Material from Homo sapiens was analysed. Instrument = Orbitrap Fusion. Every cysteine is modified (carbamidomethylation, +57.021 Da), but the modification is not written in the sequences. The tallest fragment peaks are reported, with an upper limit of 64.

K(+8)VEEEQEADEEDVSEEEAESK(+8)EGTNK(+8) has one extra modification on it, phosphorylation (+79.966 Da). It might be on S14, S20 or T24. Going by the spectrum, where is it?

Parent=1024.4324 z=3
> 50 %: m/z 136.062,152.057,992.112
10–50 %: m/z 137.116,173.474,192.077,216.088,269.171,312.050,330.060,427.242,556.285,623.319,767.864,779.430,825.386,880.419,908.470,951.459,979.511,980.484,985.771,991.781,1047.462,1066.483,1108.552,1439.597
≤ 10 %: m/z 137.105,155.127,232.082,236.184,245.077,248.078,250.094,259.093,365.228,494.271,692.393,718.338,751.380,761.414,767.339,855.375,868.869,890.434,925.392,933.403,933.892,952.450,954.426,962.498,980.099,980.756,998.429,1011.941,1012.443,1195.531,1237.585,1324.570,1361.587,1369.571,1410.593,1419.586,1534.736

The evidence from y7 at 779.430, y8 at 908.470 and y9 at 979.511 fits S14 and not S20. Placement on S14 fits y7 at 779.430, y8 at 908.470 and y9 at 979.511; placement on T24 does not. The modified site is S14, giving K(+8)VEEEQEADEEDVS(ph)EEEAESK(+8)EGTNK(+8).

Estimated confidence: 0.99
Ions assigned:
m/z 155.127: y1
m/z 269.171: y2
m/z 427.242: y4
m/z 556.285: y5
m/z 692.393: y6
m/z 779.430: y7
m/z 908.470: y8
m/z 979.511: y9
m/z 1108.552: y10
m/z 1237.585: y11
m/z 236.184: b2
m/z 365.228: b3
m/z 494.271: b4
m/z 623.319: b5
m/z 751.380: b6
m/z 880.419: b7
m/z 951.459: b8
m/z 1066.483: b9
m/z 1195.531: b10
m/z 1324.570: b11
m/z 1439.597: b12
m/z 137.116: y1-18
m/z 761.414: y7-18
m/z 962.498: y9-17
m/z 718.338: y13-98^2
m/z 1534.736: y14-98
m/z 767.864: y14-98^2
m/z 825.386: y15-98^2
m/z 954.426: y17-98^2
m/z 1011.941: y18-98^2
m/z 1047.462: y19-98^2
m/z 1369.571: y24-98^2
m/z 868.869: b15-98^2
m/z 933.403: b16-98^2
m/z 991.781: parent-98^3
m/z 245.077: internal DE
m/z 259.093: internal EE
m/z 933.892: b16-98^2 isotope
m/z 952.450: b8 isotope
m/z 992.112: parent-98^3 isotope
m/z 1012.443: y18-98^2 isotope